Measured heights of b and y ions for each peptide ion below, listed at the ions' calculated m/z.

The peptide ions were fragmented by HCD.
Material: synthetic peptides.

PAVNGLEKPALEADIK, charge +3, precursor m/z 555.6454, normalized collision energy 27
mz[147.113] = 231 <y1>, mz[169.097] = 527 <b2>, mz[260.197] = 1000 <y2>, mz[268.166] = 219 <b3>,
mz[375.224] = 24 <y3>, mz[382.208] = 103 <b4>, mz[428.742] = 484 <y8^2>, mz[439.230] = 66 <b5>,
mz[446.261] = 42 <y4>, mz[453.756] = 35 <b9^2>, mz[489.274] = 47 <b10^2>, mz[492.790] = 57 <y9^2>,
mz[552.314] = 91 <b6>, mz[557.311] = 30 <y10^2>, mz[575.304] = 69 <y5>, mz[610.338] = 66 <b12^2>,
mz[613.853] = 29 <y11^2>, mz[642.364] = 135 <y12^2>, mz[645.856] = 45 <b13^2>, mz[681.357] = 219 <b7>,
mz[688.388] = 91 <y6>, mz[699.385] = 369 <y13^2>, mz[703.370] = 719 <b14^2>, mz[748.920] = 630 <y14^2>,
mz[759.425] = 112 <y7>, mz[759.912] = 35 <b15^2>, mz[784.438] = 436 <y15^2>, mz[809.452] = 123 <b8>,
mz[856.477] = 498 <y8>, mz[984.572] = 27 <y9>, mz[1113.615] = 22 <y10>

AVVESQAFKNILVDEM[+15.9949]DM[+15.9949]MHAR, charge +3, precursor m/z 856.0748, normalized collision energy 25
mz[171.113] = 586 <b2>, mz[175.119] = 497 <y1>, mz[246.156] = 215 <y2>, mz[270.181] = 474 <b3>,
mz[399.224] = 260 <b4>, mz[537.783] = 269 <b10^2>, mz[584.215] = 289 <y9^2>, mz[594.325] = 631 <b11^2>,
mz[614.314] = 244 <b6>, mz[633.749] = 454 <y10^2>, mz[650.867] = 482 <b12^2>, mz[685.352] = 461 <b7>,
mz[690.291] = 219 <y11^2>, mz[803.855] = 485 <y13^2>, mz[832.420] = 560 <b8>, mz[923.353] = 201 <y7>,
mz[941.436] = 231 <y15^2>, mz[976.955] = 282 <y16^2>, mz[1040.984] = 208 <y17^2>, mz[1074.558] = 287 <b10>,
mz[1084.500] = 930 <y18^2>, mz[1149.022] = 843 <y19^2>, mz[1161.034] = 289 <b20^2>, mz[1167.423] = 1000 <y9>,
mz[1187.642] = 808 <b11>, mz[1198.556] = 528 <y20^2>, mz[1266.491] = 572 <y10>, mz[1300.726] = 289 <b12>

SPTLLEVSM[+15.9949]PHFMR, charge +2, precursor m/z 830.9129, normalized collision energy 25
mz[175.119] = 113 <y1>, mz[185.092] = 66 <b2>, mz[286.140] = 165 <b3>, mz[306.159] = 164 <y2>,
mz[399.224] = 368 <b4>, mz[453.228] = 144 <y3>, mz[512.308] = 404 <b5>, mz[575.263] = 57 <y9^2>,
mz[590.287] = 39 <y4>, mz[631.805] = 119 <y10^2>, mz[641.350] = 417 <b6>, mz[687.340] = 980 <y5>,
mz[688.347] = 295 <y11^2>, mz[738.871] = 206 <y12^2>, mz[740.419] = 348 <b7>, mz[787.397] = 141 <y13^2>,
mz[827.451] = 105 <b8>, mz[834.375] = 231 <y6>, mz[921.407] = 820 <y7>, mz[974.486] = 165 <b9>,
mz[1020.475] = 604 <y8>, mz[1149.518] = 1000 <y9>, mz[1208.598] = 71 <b11>, mz[1262.602] = 629 <y10>,
mz[1355.666] = 84 <b12>, mz[1375.686] = 103 <y11>, mz[1476.734] = 93 <y12>, mz[1486.707] = 58 <b13>

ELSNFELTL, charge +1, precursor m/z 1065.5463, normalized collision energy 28
mz[233.150] = 87 <y2>, mz[243.134] = 205 <b2>, mz[330.166] = 96 <b3>, mz[346.234] = 59 <y3>,
mz[444.209] = 239 <b4>, mz[475.276] = 55 <y4>, mz[591.277] = 1000 <b5>, mz[622.345] = 74 <y5>,
mz[720.320] = 845 <b6>, mz[833.404] = 397 <b7>, mz[934.452] = 206 <b8>

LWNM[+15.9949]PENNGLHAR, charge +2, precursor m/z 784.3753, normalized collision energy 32
mz[175.119] = 95 <y1>, mz[246.156] = 72 <y2>, mz[300.171] = 213 <b2>, mz[383.215] = 98 <y3>,
mz[414.214] = 270 <b3>, mz[496.299] = 22 <y4>, mz[504.254] = 148 <y9^2>, mz[553.320] = 81 <y5>,
mz[561.249] = 86 <b4>, mz[577.772] = 56 <y10^2>, mz[634.794] = 68 <y11^2>, mz[667.363] = 61 <y6>,
mz[727.833] = 12 <y12^2>, mz[781.406] = 120 <y7>, mz[910.449] = 75 <y8>, mz[1007.502] = 1000 <y9>,
mz[1154.537] = 62 <y10>, mz[1268.580] = 83 <y11>

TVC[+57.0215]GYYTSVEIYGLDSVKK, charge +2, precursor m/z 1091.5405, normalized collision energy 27
mz[275.208] = 275 <y2>, mz[361.154] = 167 <b3>, mz[418.175] = 185 <b4>, mz[461.308] = 220 <y4>,
mz[576.335] = 212 <y5>, mz[746.441] = 506 <y7>, mz[909.504] = 672 <y8>, mz[911.467] = 181 <y16^2>,
mz[991.482] = 919 <y17^2>, mz[1022.588] = 421 <y9>, mz[1151.631] = 744 <y10>, mz[1250.699] = 413 <y11>,
mz[1337.731] = 922 <y12>, mz[1438.779] = 1000 <y13>, mz[1601.842] = 901 <y14>, mz[1821.927] = 262 <y16>

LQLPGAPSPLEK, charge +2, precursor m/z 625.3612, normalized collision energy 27
mz[147.113] = 8 <y1>, mz[242.150] = 832 <b2>, mz[276.155] = 4 <y2>, mz[355.234] = 246 <b3>,
mz[389.239] = 2 <y3>, mz[448.248] = 203 <y9^2>, mz[452.287] = 4 <b4>, mz[486.292] = 40 <y4>,
mz[504.790] = 174 <y10^2>, mz[509.308] = 2 <b5>, mz[568.819] = 4 <y11^2>, mz[573.324] = 4 <y5>,
mz[580.345] = 22 <b6>, mz[670.377] = 128 <y6>, mz[741.414] = 22 <y7>, mz[798.436] = 67 <y8>,
mz[895.488] = 1000 <y9>, mz[1008.572] = 218 <y10>, mz[1103.609] = 3 <b11>

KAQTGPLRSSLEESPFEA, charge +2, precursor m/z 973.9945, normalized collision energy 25
mz[328.198] = 27 <b3>, mz[429.246] = 27 <b4>, mz[463.219] = 400 <y4>, mz[486.267] = 24 <b5>,
mz[550.251] = 146 <y5>, mz[634.852] = 35 <b12^2>, mz[679.293] = 31 <y6>, mz[699.373] = 69 <b13^2>,
mz[742.889] = 286 <b14^2>, mz[791.415] = 84 <b15^2>, mz[852.505] = 23 <b8>, mz[864.949] = 317 <b16^2>,
mz[874.429] = 36 <y16^2>, mz[929.471] = 1000 <b17^2>, mz[939.537] = 22 <b9>, mz[1026.569] = 26 <b10>,
mz[1139.653] = 45 <b11>, mz[1268.696] = 48 <b12>, mz[1397.738] = 81 <b13>, mz[1484.770] = 79 <b14>

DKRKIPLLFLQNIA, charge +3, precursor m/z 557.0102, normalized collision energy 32
mz[203.139] = 193 <y2>, mz[482.819] = 175 <b8^2>, mz[556.353] = 970 <b9^2>, mz[612.895] = 753 <b10^2>,
mz[676.924] = 776 <b11^2>, mz[733.946] = 1000 <b12^2>, mz[964.630] = 162 <b8>, mz[1111.699] = 96 <b9>,
mz[1224.783] = 111 <b10>

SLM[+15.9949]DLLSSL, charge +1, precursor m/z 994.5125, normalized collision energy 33
mz[201.123] = 160 <b2>, mz[348.159] = 364 <b3>, mz[463.186] = 1000 <b4>, mz[576.270] = 451 <b5>

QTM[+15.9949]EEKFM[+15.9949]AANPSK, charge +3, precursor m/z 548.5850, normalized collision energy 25
mz[147.113] = 352 <y1>, mz[230.114] = 175 <b2>, mz[331.198] = 259 <y3>, mz[367.679] = 86 <y7^2>,
mz[441.213] = 187 <y8^2>, mz[445.241] = 183 <y4>, mz[505.260] = 656 <y9^2>, mz[516.278] = 361 <y5>,
mz[569.782] = 596 <y10^2>, mz[587.315] = 625 <y6>, mz[634.303] = 1000 <y11^2>, mz[707.821] = 963 <y12^2>,
mz[734.350] = 270 <y7>, mz[749.321] = 122 <b13^2>, mz[758.345] = 187 <y13^2>, mz[881.419] = 89 <y8>,
mz[1009.514] = 94 <y9>

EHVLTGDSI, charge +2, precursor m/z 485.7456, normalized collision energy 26
mz[132.102] = 1000 <y1>, mz[219.134] = 613 <y2>, mz[267.109] = 234 <b2>, mz[366.177] = 452 <b3>,
mz[376.682] = 55 <b7^2>, mz[420.198] = 150 <b8^2>, mz[479.261] = 303 <b4>, mz[492.230] = 47 <y5>,
mz[580.309] = 224 <b5>, mz[637.330] = 84 <b6>, mz[752.357] = 567 <b7>, mz[839.389] = 896 <b8>

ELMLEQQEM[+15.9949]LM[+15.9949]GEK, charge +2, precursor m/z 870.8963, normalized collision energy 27
mz[147.113] = 229 <y1>, mz[243.134] = 1000 <b2>, mz[333.177] = 466 <y3>, mz[374.174] = 958 <b3>,
mz[480.212] = 295 <y4>, mz[593.296] = 217 <y5>, mz[740.332] = 327 <y6>, mz[749.833] = 354 <y12^2>,
mz[806.375] = 223 <y13^2>, mz[869.374] = 375 <y7>, mz[997.433] = 397 <y8>, mz[1125.491] = 843 <y9>,
mz[1254.534] = 913 <y10>, mz[1367.618] = 376 <y11>

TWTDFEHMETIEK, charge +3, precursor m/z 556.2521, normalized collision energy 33
mz[147.113] = 490 <y1>, mz[276.155] = 236 <y2>, mz[288.134] = 353 <b2>, mz[389.239] = 40 <y3>,
mz[444.218] = 224 <y7^2>, mz[490.287] = 141 <y4>, mz[508.740] = 32 <y8^2>, mz[582.274] = 311 <y9^2>,
mz[619.330] = 158 <y5>, mz[639.787] = 185 <y10^2>, mz[690.311] = 1000 <y11^2>, mz[750.370] = 209 <y6>,
mz[783.351] = 90 <y12^2>, mz[887.429] = 217 <y7>, mz[1016.472] = 115 <y8>, mz[1163.540] = 58 <y9>